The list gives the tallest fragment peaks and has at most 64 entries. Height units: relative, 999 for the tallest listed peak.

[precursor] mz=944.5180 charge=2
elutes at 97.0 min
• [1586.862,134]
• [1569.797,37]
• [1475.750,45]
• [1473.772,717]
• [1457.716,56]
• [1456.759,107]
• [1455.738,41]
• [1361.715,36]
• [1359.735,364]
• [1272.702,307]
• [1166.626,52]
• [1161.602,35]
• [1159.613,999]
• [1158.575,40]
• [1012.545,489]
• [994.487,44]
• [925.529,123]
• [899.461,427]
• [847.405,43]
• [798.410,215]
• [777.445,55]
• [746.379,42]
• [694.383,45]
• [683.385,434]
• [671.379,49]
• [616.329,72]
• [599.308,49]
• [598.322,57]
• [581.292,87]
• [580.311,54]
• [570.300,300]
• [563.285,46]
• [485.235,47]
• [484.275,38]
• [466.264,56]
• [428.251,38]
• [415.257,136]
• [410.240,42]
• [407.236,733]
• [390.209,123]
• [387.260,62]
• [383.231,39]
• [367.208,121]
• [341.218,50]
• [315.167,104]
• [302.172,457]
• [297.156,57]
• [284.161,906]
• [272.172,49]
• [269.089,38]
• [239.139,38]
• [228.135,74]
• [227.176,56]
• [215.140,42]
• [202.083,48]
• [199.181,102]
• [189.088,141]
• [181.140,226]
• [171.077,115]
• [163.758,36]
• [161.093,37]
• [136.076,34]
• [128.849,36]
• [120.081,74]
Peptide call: STLINSLFLTDLYPER(+6.02) [0.99]
Precursor error: +6.8 ppm; Share of listed intensity explained: 85%; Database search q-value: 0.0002; Source protein: Septin-2 (SEPTIN2, Q15019); Residues: 51-66; Order not fixed by the main ion series: S1-T2, P14-E15
Marked peaks: 1159.613 is y9+; 284.161 is b3-H2O+; 407.236 is y3+; 1473.772 is y12+; 1012.545 is y8+; 302.172 is b3+; 683.385 is y5+; 899.461 is y7+; 1359.735 is y11+; 1272.702 is y10+; 570.300 is y4+; 181.140 is y1+; 798.410 is y6+; 189.088 is b2+; 415.257 is b4+; 1586.862 is y13+; 390.209 is y3-NH3+; 171.077 is b2-H2O+; 1456.759 is y12-NH3+; 315.167 is int(INS); 199.181 is int(LI-CO); 228.135 is int(IN); 120.081 is imm F; 616.329 is b6+; 387.260 is a4+; 598.322 is b6-H2O+; 297.156 is int(INS-H2O); 227.176 is int(LI); 580.311 is y9++; 341.218 is int(LIN); 599.308 is b6-NH3+; 202.083 is int(NS); 215.140 is int(TL); 428.251 is int(LINS); 161.093 is a2+; 136.076 is imm Y

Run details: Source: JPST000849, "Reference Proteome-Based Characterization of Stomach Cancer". The biological source of the sample is Homo sapiens. Conditions of this sample: strain: SNU-16; material: cells; health: stomach cancer; fraction: fraction 6. The proteins were cleaved with trypsin. Fragmentation by HCD; spectra measured on Q Exactive.